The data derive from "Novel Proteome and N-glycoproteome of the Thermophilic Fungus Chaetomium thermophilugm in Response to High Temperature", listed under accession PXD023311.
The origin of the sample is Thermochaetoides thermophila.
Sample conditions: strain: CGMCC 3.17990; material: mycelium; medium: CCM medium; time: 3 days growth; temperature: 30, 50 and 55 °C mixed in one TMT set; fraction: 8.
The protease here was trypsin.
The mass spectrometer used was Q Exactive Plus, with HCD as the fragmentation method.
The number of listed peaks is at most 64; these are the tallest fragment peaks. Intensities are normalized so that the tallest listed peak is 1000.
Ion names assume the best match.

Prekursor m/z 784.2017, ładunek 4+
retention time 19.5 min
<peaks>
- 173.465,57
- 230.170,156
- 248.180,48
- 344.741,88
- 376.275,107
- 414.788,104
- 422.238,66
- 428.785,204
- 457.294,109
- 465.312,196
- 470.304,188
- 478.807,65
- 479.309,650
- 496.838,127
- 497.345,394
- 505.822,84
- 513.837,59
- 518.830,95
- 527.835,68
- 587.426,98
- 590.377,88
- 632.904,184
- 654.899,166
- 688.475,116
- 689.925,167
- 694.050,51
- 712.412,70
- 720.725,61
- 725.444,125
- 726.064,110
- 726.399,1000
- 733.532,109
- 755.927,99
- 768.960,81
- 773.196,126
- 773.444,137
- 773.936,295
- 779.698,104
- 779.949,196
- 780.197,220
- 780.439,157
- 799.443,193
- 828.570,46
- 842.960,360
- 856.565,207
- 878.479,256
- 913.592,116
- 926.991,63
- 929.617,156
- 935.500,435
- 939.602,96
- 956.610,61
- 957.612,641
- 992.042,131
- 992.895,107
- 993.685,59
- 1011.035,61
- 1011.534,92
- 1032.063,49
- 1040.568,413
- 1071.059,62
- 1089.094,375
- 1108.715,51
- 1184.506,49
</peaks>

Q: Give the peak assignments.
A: y1 +K[TMT6plex] at 376.275, y2 +K[TMT6plex] at 733.532, y4 +FI at 993.685, y4++ at 497.345, y5 +D at 1108.715, y6++ +A at 590.377, y7++ +E at 654.899, y8++ +D at 712.412, y9++ +S at 755.927, y10++ +S at 799.443, y11++ +S at 842.960, y12++ +A at 878.479, y13++ +N at 935.500, y14++ +I at 992.042, y15++ +P at 1040.568, y15+++ at 694.050, y16++ +P at 1089.094, y16+++ at 726.399, b1 +[TMT6plex]-K[TMT6plex] at 587.426, b2 +T at 688.475, b2++ at 344.741, b4 +PA at 856.565, b4++ at 428.785, b5 +T at 957.612, b5++ at 479.309, b6++ +P at 527.835, b8++ +PI at 632.904, b9++ +N at 689.925, b10++ +A at 725.444, b11++ +S at 768.960, b17++ at 1071.059, y13-NH3++ at 926.991, y15-NH3++ at 1032.063, b5-H2O at 939.602, b5-H2O++ at 470.304, b6-H2O++ at 518.830, a4 at 828.570, a5 at 929.617, prec-H2O++++ at 779.698, prec-NH3++++ at 779.949, internal-PPIN at 422.238, tag ion at 230.170, prec-NH3++++ M+1 at 780.197

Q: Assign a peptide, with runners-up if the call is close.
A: [TMT6plex]-K[TMT6plex]TPATPPINASSSDEADFIK[TMT6plex]K[TMT6plex], probability 0.99

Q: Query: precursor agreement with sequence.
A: Against the calculated m/z of 784.2033, the error is -2.1 ppm.

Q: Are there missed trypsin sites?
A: Missed cleavage count: 2; located after K1 and K20.

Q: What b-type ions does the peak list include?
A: b1, b2, b4, b5, b6, b8, b9, b10, b11 and b17.

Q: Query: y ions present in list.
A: y1, y2, y4, y5, y6, y7, y8, y9, y10, y11, y12, y13, y14, y15 and y16.